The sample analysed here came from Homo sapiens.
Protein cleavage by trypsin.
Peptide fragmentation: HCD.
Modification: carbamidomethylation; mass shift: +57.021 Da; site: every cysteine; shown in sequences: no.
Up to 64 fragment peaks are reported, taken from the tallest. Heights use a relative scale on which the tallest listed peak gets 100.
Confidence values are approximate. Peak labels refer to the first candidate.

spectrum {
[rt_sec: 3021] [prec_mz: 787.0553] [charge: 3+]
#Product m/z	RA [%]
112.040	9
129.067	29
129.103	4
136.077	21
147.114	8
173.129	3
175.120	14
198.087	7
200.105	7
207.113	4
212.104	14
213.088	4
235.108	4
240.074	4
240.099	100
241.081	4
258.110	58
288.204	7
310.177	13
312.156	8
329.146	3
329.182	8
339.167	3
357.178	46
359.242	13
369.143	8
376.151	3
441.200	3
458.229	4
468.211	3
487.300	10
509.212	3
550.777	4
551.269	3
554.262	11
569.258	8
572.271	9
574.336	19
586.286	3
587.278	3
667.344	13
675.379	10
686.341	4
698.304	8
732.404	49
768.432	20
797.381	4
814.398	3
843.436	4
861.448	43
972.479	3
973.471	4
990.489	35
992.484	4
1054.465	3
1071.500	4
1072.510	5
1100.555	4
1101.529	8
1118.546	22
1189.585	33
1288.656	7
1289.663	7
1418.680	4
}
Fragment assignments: 175.120 = y1; 200.105 = AQ internal; 240.099 = b2-H2O; 241.081 = b2-NH3; 258.110 = b2; 288.204 = y2; 329.146 = AQE internal; 329.182 = a3; 339.167 = b3-H2O; 357.178 = b3; 359.242 = y3; 458.229 = QSLE internal; 468.211 = b4-NH3; 487.300 = y4; 550.777 = y10-H2O^2+; 551.269 = y10-NH3^2+; 554.262 = b5-H2O; 572.271 = b5; 574.336 = y5; 586.286 = y11-H2O^2+; 667.344 = b6-H2O; 675.379 = y6; 732.404 = y7; 814.398 = b7; 843.436 = y8-H2O; 861.448 = y8; 972.479 = y9-H2O; 973.471 = y9-NH3; 990.489 = y9; 1054.465 = b9-NH3; 1071.500 = b9; 1072.510 = b9 13C; 1101.529 = y10-NH3; 1118.546 = y10; 1189.585 = y11; 1288.656 = y12; 1289.663 = y12 13C
Sequence: (ac)-SQVQSLEQEVAQEEGTSQALR
P(correct): 99%
Mods: acetylation on the N-terminus | Molecular formula: C96H159N29O40 | Intensity explained: 74% | Protein match: Centrosomal protein of 85 kDa (CEP85, Q6P2H3) | Location: 595-615 | Taxon: Homo sapiens | Order not fixed by the main ion series: S1-Q2, Q4-S5, L6-E7, Q8-E9